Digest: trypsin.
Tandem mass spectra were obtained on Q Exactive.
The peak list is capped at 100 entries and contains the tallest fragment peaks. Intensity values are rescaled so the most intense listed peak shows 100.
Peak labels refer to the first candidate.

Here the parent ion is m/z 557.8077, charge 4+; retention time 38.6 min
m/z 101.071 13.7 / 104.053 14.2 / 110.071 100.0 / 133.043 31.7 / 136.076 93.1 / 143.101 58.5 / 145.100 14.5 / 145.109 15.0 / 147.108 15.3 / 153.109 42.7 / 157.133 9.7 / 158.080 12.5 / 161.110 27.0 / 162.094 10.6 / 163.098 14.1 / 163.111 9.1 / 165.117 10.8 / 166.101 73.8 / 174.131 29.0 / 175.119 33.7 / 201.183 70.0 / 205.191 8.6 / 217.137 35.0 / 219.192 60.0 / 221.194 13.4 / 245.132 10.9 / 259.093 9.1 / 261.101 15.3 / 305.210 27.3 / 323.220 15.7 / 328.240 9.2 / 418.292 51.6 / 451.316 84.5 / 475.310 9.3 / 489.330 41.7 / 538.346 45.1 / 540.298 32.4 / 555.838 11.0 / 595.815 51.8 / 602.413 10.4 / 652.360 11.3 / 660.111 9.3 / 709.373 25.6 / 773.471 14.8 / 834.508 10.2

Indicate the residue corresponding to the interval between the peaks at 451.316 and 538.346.
gap=87.030; residue=serine (S); residue mass=87.032

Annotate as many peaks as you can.
ion	m/z
y1	451.316
y2	538.346
b1	418.292
b2	489.330
b3	602.413
b7 2+	595.815
b8 2+	652.360
b9 2+	709.373
imm Q	101.071
imm H	110.071
imm C(cam)	133.043
imm Y	136.076
whole tag	305.210

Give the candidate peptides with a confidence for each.
[iTRAQ8plex]-IALYC[Carbamidomethyl]HQLNIC[Carbamidomethyl]SK[iTRAQ8plex], very high